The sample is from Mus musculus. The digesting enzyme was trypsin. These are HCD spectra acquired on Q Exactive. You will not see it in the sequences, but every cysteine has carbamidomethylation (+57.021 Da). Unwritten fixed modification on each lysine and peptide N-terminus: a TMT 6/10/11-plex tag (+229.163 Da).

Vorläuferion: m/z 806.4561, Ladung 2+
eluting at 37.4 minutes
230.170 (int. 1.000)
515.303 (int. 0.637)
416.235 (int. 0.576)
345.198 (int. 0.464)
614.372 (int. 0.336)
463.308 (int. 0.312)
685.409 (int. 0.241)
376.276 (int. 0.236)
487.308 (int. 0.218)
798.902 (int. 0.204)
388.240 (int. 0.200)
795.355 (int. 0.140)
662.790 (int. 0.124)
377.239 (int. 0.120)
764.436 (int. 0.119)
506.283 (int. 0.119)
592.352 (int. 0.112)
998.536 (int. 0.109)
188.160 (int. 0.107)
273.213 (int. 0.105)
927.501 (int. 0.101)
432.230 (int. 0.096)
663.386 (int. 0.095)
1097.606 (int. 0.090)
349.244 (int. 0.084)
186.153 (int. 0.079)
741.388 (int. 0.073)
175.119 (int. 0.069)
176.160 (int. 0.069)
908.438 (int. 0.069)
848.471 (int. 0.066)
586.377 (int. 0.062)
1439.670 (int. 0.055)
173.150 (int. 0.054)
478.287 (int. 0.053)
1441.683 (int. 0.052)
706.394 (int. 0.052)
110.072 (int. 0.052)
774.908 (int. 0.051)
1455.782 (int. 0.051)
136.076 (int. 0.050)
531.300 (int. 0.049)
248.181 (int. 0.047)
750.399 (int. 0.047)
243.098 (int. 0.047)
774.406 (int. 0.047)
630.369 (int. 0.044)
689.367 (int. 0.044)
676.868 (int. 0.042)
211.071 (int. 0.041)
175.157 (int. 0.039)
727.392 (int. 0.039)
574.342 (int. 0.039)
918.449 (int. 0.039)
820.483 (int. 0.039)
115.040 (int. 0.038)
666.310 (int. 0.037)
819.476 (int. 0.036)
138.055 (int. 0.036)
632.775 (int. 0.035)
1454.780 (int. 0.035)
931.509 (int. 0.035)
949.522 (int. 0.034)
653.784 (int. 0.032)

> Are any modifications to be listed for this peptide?
None.

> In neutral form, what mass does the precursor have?
1610.898 Da; that is (m/z − 1.00728) times 2.

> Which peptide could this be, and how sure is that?
  DAVVAYTAESK | very strong

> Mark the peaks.
- Y immonium, 136.08
- tag ion, 230.17
- b1, 345.20
- y1, 376.28
- a2, 388.24
- b2, 416.24
- y2, 463.31
- a3, 487.31
- b3, 515.30
- y3-H2O, 574.34
- a4, 586.38
- y3, 592.35
- b4, 614.37
- y4, 663.39
- b5, 685.41
- y5, 764.44
- a6, 820.48
- b6, 848.47
- y6, 927.50
- b7-H2O, 931.51
- b7, 949.52
- y7, 998.54
- y8, 1097.61

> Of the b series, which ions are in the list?
b1, b2, b3, b4, b5, b6 and b7.

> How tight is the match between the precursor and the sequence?
We calculate m/z 806.4533, so the error is +3.4 ppm.